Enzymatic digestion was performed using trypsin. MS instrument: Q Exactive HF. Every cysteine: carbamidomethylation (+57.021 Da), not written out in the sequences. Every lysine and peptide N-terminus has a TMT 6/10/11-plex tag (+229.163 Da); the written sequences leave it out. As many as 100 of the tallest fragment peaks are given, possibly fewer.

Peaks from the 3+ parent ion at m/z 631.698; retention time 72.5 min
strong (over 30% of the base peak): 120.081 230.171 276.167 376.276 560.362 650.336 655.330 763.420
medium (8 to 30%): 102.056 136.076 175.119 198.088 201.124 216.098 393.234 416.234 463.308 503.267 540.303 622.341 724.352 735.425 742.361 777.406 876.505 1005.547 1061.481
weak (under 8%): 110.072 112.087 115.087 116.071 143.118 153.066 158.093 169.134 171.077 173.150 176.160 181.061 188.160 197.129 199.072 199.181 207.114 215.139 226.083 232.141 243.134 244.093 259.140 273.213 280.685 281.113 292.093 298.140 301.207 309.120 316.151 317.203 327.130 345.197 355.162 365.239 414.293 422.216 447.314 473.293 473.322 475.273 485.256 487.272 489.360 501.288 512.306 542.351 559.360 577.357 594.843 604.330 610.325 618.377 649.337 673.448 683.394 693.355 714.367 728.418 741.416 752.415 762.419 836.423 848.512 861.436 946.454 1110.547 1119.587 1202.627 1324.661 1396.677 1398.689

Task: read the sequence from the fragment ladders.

At charge 3+, a precursor m/z of 631.698 gives a neutral mass of 1892.072 Da.

Reading from the C-terminal end, the y series starts at water plus a proton (19.018):
y1 376.276: +357.258 = K(+229.16)
y2 463.308: +87.032 = S
y3 560.362: +97.054 = P
y4 673.448: +113.086 = L/I
Final y -> MH+: 1219.63 = residues not identified by this step

The b-ion series, read from the N-terminus, with a start of 1.007 (one proton):
b1 301.207: +300.200 = A with the terminal +229.16
b2 416.234: +115.027 = D
b3 503.267: +87.033 = S
b4 650.336: +147.069 = F
b5 763.420: +113.084 = L/I
b6 876.505: +113.085 = L/I
b7 1005.547: +129.042 = E
b8 1119.587: +114.040 = N

b 1119.587 plus y 673.448 differs from the neutral mass plus two protons by 101.05 = T

Peptide: ADSFLLENTLPSK | calculated mass: 1892.066 Da. Note that the steps do not separate L from I.

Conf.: 99%
Fragment assignments:
102.056 → immonium E
120.081 → immonium F
197.129 → internal TL-18
198.088 → internal NT-18
215.139 → internal TL
216.098 → internal NT
226.083 → internal EN-18
230.171 → intact tag
243.134 → internal LE
244.093 → internal EN
273.213 → a1
280.685 → y3^2
301.207 → b1
376.276 → y1
416.234 → b2
463.308 → y2
475.273 → a3
485.256 → b3-18
503.267 → b3
542.351 → y3-18
560.362 → y3
622.341 → a4
650.336 → b4
673.448 → y4
735.425 → a5
763.420 → b5
848.512 → a6
876.505 → b6
1005.547 → b7
1119.587 → b8
1202.627 → b9-18